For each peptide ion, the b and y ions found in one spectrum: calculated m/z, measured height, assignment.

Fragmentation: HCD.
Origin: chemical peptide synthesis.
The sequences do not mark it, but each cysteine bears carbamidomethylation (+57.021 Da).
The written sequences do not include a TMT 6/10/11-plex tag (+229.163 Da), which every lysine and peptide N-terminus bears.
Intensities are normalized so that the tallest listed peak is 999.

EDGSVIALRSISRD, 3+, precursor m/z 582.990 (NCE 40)
* 134.045,42 y1+
* 359.213,83 b1+
* 377.178,125 y3+
* 474.240,291 b2+
* 490.262,83 y4+
* 515.804,42 y9++
* 531.261,166 b3+
* 577.294,500 y5+
* 585.838,125 b9++
* 618.293,916 b4+
* 629.354,125 b10++
* 637.365,624 y12++
* 685.896,42 b11++
* 694.878,166 y13++
* 717.362,999 b5+
* 729.412,125 b12++
* 830.446,291 b6+
* 901.483,333 b7+
* 1014.567,125 b8+

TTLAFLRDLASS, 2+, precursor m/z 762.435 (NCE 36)
* 106.050,40 y1+
* 193.082,220 y2+
* 264.119,30 y3+
* 331.218,619 b1+
* 432.266,430 b2+
* 516.824,290 b7++
* 545.350,460 b3+
* 574.337,999 b8++
* 616.387,829 b4+
* 630.879,240 b9++
* 648.331,90 y6+
* 666.398,330 b10++
* 709.914,340 b11++
* 761.415,110 y7+
* 763.455,859 b5+
* 876.539,220 b6+
* 908.484,140 y8+
* 979.521,240 y9+
* 1092.605,170 y10+
* 1147.667,20 b8+
* 1193.652,310 y11+

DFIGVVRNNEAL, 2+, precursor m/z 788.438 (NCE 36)
* 132.102,40 y1+
* 203.139,40 y2+
* 345.197,999 b1+
* 492.266,480 b2+
* 508.808,200 b7++
* 565.830,60 b8++
* 605.350,360 b3+
* 616.343,120 y11++
* 622.851,100 b9++
* 662.371,340 b4+
* 687.372,679 b10++
* 722.891,300 b11++
* 761.440,539 b5+
* 815.437,110 y7+
* 860.508,360 b6+
* 971.527,430 y9+
* 1084.611,220 y10+
* 1231.679,619 y11+

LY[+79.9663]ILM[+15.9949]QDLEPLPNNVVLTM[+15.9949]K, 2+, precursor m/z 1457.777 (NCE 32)
* 343.254,270 b1+
* 376.276,430 y1+
* 523.311,250 y2+
* 586.284,260 b2+
* 624.359,420 y3+
* 699.368,470 b3+
* 737.443,460 y4+
* 812.452,729 b4+
* 836.511,290 y5+
* 959.487,240 b5+
* 1049.623,120 y7+
* 1087.546,130 b6+
* 1202.573,500 b7+
* 1260.718,889 y9+
* 1315.657,320 b8+
* 1444.700,929 b9+
* 1470.855,999 y11+
* 1599.898,230 y12+
* 1654.836,300 b11+
* 1712.982,130 y13+

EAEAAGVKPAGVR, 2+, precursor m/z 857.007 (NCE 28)
* 175.119,879 y1+
* 331.209,250 y3+
* 359.213,719 b1+
* 430.250,529 b2+
* 499.299,909 y5+
* 559.292,999 b3+
* 577.864,569 y10++
* 607.861,150 b8++
* 630.330,490 b4+
* 677.904,969 y12++
* 701.367,679 b5+
* 758.388,300 b6+
* 769.951,210 b12++
* 1012.646,569 y8+
* 1083.684,360 y9+
* 1154.721,609 y10+
* 1214.714,330 b8+
* 1283.763,190 y11+
* 1354.800,330 y12+

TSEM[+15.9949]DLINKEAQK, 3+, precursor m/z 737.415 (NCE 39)
* 331.218,579 b1+
* 376.276,802 y1+
* 418.250,394 b2+
* 504.334,460 y2+
* 531.340,289 y5++
* 547.292,605 b3+
* 575.371,855 y3+
* 588.361,434 y6++
* 644.903,223 y7++
* 701.445,999 y8++
* 704.414,539 y4+
* 758.959,197 y9++
* 809.355,223 b5+
* 818.437,53 b10++
* 922.439,66 b6+
* 1061.672,53 y5+
* 1175.715,131 y6+

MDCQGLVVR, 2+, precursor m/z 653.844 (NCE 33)
* 175.119,999 y1+
* 274.187,110 y2+
* 361.211,220 b1+
* 373.256,70 y3+
* 476.238,759 b2+
* 486.340,30 y4+
* 543.361,90 y5+
* 636.268,80 b3+
* 671.420,90 y6+
* 764.327,90 b4+
* 821.348,480 b5+
* 831.451,639 y7+
* 934.432,430 b6+
* 946.477,190 y8+
* 1033.501,300 b7+
* 1132.569,160 b8+

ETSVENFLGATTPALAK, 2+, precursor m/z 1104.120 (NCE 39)
* 359.213,410 b1+
* 376.276,769 y1+
* 447.313,519 y2+
* 460.260,290 b2+
* 547.292,509 b3+
* 560.397,280 y3+
* 631.434,40 y4+
* 646.361,400 b4+
* 728.487,999 y5+
* 775.404,460 b5+
* 829.534,240 y6+
* 889.446,639 b6+
* 930.582,190 y7+
* 1001.619,80 y8+
* 1036.515,440 b7+
* 1058.641,280 y9+
* 1149.599,240 b8+
* 1171.725,120 y10+
* 1206.620,140 b9+
* 1277.657,140 b10+
* 1318.793,60 y11+

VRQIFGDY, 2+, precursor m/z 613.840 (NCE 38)
* 182.081,290 y1+
* 297.108,160 y2+
* 329.239,60 b1+
* 354.130,30 y3+
* 363.745,150 b4++
* 437.279,130 b5++
* 465.790,90 b6++
* 485.340,120 b2+
* 501.198,20 y4+
* 523.303,999 b7++
* 613.398,40 b3+
* 726.482,50 b4+
* 873.551,40 b5+
* 898.442,30 y7+
* 930.572,20 b6+
* 1045.599,30 b7+

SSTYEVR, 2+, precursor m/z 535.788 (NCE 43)
* 175.119,899 y1+
* 274.187,999 y2+
* 317.202,160 b1+
* 404.234,120 b2+
* 505.282,500 b3+
* 668.345,440 b4+
* 797.388,410 b5+